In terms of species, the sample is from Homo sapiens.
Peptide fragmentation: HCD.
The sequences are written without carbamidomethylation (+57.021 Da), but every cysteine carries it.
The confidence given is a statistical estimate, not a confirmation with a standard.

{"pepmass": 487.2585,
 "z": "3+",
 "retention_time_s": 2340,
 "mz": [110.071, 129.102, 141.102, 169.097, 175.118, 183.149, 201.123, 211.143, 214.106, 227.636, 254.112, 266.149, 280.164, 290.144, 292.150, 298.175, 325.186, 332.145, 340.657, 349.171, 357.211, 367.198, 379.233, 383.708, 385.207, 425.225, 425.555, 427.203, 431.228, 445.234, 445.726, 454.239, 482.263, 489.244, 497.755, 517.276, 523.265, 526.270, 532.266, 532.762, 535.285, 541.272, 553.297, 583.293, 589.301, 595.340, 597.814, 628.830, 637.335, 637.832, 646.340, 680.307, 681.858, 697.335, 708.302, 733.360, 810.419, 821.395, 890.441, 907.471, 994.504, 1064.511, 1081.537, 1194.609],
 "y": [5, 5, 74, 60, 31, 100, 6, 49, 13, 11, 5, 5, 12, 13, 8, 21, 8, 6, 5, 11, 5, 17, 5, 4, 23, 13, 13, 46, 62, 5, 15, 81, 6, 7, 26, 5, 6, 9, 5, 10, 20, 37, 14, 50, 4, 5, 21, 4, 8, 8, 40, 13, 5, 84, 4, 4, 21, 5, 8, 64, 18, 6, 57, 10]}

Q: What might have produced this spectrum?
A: PAPLSSPLNGVHDR
Reliability: almost certain, 99%

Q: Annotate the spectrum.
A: 175.118 (y1), 290.144 (y2), 427.203 (y3), 214.106 (y3++), 526.270 (y4), 583.293 (y5), 292.150 (y5++), 697.335 (y6), 349.171 (y6++), 810.419 (y7), 907.471 (y8), 454.239 (y8++), 994.504 (y9), 497.755 (y9++), 1081.537 (y10), 541.272 (y10++), 1194.609 (y11), 597.814 (y11++), 646.340 (y12++), 431.228 (y12+++), 681.858 (y13++), 169.097 (b2), 266.149 (b3), 379.233 (b4), 553.297 (b6), 680.307 (y6-NH3), 340.657 (y6-NH3++), 890.441 (y8-NH3), 445.234 (y8-H2O++), 445.726 (y8-NH3++), 489.244 (y9-NH3++), 1064.511 (y10-NH3), 532.266 (y10-H2O++), 532.762 (y10-NH3++), 589.301 (y11-NH3++), 637.335 (y12-H2O++), 637.832 (y12-NH3++), 535.285 (b6-H2O), 141.102 (a2), 183.149 (internal-PL-CO), 201.123 (internal-LS), 211.143 (internal-PL), 280.164 (internal-PLS-H2O), 298.175 (internal-PLS), 325.186 (internal-PLN), 385.207 (internal-PLSS), 482.263 (internal-PLSSP), 595.340 (internal-PLSSPL), 110.071 (imm H)